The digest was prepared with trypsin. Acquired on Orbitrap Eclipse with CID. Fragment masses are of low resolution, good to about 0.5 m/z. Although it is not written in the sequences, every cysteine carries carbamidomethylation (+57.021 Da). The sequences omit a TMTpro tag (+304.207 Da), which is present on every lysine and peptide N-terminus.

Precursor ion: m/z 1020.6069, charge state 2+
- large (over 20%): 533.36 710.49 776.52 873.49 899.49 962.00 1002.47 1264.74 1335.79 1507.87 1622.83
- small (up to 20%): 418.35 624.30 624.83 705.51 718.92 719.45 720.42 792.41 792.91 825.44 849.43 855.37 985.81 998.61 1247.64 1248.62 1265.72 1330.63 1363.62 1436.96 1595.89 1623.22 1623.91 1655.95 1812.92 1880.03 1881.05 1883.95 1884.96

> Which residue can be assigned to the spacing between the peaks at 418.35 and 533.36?
Observed 115.01, residue mass 115.03, matched to aspartate (D).

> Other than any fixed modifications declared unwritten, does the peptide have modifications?
No.

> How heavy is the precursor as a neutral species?
Applying (m/z − 1.00728) × 2 yields 2039.199 Da.

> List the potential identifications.
IDATAPATGLDVLLPLR (very high, 99%)

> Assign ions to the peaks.
710.49 y6, 825.44 y7, 1264.74 y12, 1335.79 y13, 1436.96 y14, 718.92 y14²⁺, 1507.87 y15, 1622.83 y16, 418.35 b1, 533.36 b2, 705.51 b4, 776.52 b5, 873.49 b6, 1330.63 b11, 1655.95 b14, 1247.64 y12-NH3, 855.37 b6-H2O, 1248.62 y12-NH3 iso1, 1265.72 y12 iso1

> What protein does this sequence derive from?
Siderophore biosynthesis non-ribosomal peptide synthetase modules, Bacillibactin synthetase component F (KY5_0912, A0A291Q2E3), residues 1044 to 1060.

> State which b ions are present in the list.
b1, b2, b4, b5, b6, b11 and b14.

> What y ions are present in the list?
y6, y7, y12, y13, y14, y15 and y16.

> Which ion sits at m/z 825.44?
The m/z 825.44 peak is y7, meaning the last 7 residues (DVLLPLR), charge 1+.